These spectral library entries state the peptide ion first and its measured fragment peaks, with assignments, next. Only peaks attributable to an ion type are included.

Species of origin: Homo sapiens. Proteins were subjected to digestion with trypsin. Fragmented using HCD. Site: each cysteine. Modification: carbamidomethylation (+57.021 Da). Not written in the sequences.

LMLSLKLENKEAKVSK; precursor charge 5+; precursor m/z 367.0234
129.103:100 y1-H2O
130.087:4 y1-NH3
147.114:14 y1
173.130:64 int. LS-CO
201.124:15 int. LS
216.136:7 y2-H2O
217.118:4 y2-NH3
217.138:94 a2
234.147:26 y2
242.188:3 int. LK
245.134:17 b2
266.678:15 y5^2
301.849:7 y8^3
322.195:10 y6-H2O^2
331.200:4 y6^2
333.216:16 y3
386.243:4 y7-H2O^2
395.247:7 y7^2
425.257:13 y11^3
442.306:10 int. LSLK
443.758:4 y8-NH3^2
452.270:17 y8^2
457.281:4 int. KEAK
462.952:12 y12^3
491.962:98 y13^3
507.787:8 y9-H2O^2
516.792:13 y9^2
529.659:41 y14^3
532.351:22 y5
564.326:10 y10-H2O^2
564.826:12 y10-NH3^2
573.335:42 y10^2
628.380:8 y11-H2O^2
628.874:9 y11-NH3^2
637.381:52 y11^2
643.380:10 y6-H2O
661.393:22 y6
693.924:16 y12^2
789.481:3 y7
1032.577:3 y9
Confidence in the match: 99%

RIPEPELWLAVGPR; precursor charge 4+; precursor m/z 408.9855
102.056:3 immonium E
112.087:3 immonium R-NH3
127.087:3 b2-NH3^2
157.109:9 y1-H2O
158.093:2 y1-NH3
159.092:70 immonium W
165.101:2 y3^2
175.119:23 y1
183.150:8 int. IP-CO
184.127:9 b3^2
199.108:27 int. PE-CO
211.144:3 int. IP
214.635:3 y4^2
227.103:37 int. PE
239.643:2 b4-H2O^2
242.198:23 a2
253.166:3 b2-NH3
255.146:11 y2-NH3
270.193:100 b2
272.173:16 y2
300.171:6 int. LW
312.167:15 y3-NH3
329.193:66 y3
340.187:16 int. IPE
411.236:3 y4-NH3
428.262:63 y4
468.293:16 a4
496.288:42 b4
499.300:43 y5
511.278:2 b8^2
526.268:6 int. PELW
612.382:24 y6
704.373:6 b6-H2O
722.383:20 b6
798.461:18 y7
807.471:8 a7
817.457:11 b7-H2O
835.467:29 b7
911.548:10 y8
993.548:2 a8
1003.537:3 b8-H2O
1021.548:11 b8
1040.589:8 y9
Confidence in the match: 99%

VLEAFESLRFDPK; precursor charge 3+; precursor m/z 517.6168
120.082:11 immonium F
129.104:14 y1-H2O
130.087:5 y1-NH3
147.114:18 y1
173.093:1 int. EA-CO
183.078:1 int. EA-H2O
185.166:42 a2
201.088:1 int. EA
213.161:16 b2
215.140:3 int. LE-CO
226.157:15 y2-H2O
243.136:6 int. LE
244.167:100 y2
277.120:2 int. FE
314.174:2 int. LEA
342.204:2 b3
605.327:2 y10^2
669.841:8 y11^2
862.482:5 y7
991.525:4 y8
1138.608:2 y9
Confidence in the match: 99%

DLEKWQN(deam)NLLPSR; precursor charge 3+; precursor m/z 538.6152
101.071:7 immonium Q
102.055:12 immonium E
159.092:11 immonium W
175.119:29 y1
180.105:10 y3^2
201.123:94 a2
229.118:22 b2
262.151:4 y2
341.192:7 y3-H2O
342.175:9 y3-NH3
359.203:100 y3
444.223:6 int. EKW
472.288:29 y4
572.276:3 int. EKWQ
585.372:13 y5
654.316:4 b5-H2O
672.325:5 b5
693.357:5 y11^2
699.407:6 y6
800.390:6 b6
814.442:9 y7
942.494:3 y8
1012.444:2 b8-NH3
1029.448:5 b8
1128.573:4 y9
Confidence in the match: 90%
Close rivals: DLEKWQNN(deam)LLPSR (confidence 10%)

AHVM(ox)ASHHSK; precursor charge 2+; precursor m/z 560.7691
110.072:40 immonium H
129.102:13 y1-H2O
130.087:3 y1-NH3
147.113:5 y1
181.109:17 a2
209.103:100 b2
216.133:3 y2-H2O
225.099:5 int. SH
234.145:14 y2
308.171:29 b3
353.193:3 y3-H2O
371.203:11 y3
455.209:2 b4
456.720:3 y8^2
487.713:4 b9^2
490.246:3 y4-H2O
493.253:3 y9-CH4SO^2
508.257:4 y4
516.242:5 y9-H2O^2
525.248:18 y9^2
528.769:30 p-CH4SO^2
551.763:13 p-H2O^2
666.332:5 y6
732.324:3 b7-H2O
749.364:18 y7-CH4SO
813.362:13 y7
848.434:25 y8-CH4SO
912.437:28 y8
Confidence in the match: 99%

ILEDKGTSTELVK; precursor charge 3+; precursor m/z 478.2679
129.103:84 y1-H2O
130.087:28 y1-NH3
147.113:48 y1
199.181:67 a2
227.176:17 b2
246.182:17 y2
359.269:13 y3
430.194:4 int. EDKG
473.272:9 y9-NH3^2
481.784:28 y9^2
530.292:4 y10-H2O^2
539.294:40 y10^2
589.360:6 y5
594.811:82 y11-H2O^2
603.816:55 y11^2
651.355:15 y12-H2O^2
660.359:100 y12^2
676.392:18 y6
777.437:15 y7
816.445:9 y8-H2O
834.459:77 y8
1074.528:10 b10
1077.584:10 y10
Confidence in the match: 99%